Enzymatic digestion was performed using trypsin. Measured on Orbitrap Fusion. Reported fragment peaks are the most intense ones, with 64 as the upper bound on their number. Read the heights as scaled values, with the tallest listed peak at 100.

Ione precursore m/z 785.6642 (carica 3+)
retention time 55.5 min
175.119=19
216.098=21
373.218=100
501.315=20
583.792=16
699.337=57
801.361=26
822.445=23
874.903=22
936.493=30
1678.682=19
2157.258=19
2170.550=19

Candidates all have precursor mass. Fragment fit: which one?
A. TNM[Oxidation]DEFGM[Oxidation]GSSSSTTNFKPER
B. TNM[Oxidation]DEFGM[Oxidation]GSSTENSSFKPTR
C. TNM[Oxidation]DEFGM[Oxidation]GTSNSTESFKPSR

B

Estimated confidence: 99%
Ion assignments: 175.119 -> y1, 216.098 -> b2, 373.218 -> y3, 501.315 -> y4, 583.792 -> y10++, 699.337 -> y13++, 801.361 -> y15++, 822.445 -> y7, 874.903 -> y16++, 936.493 -> y8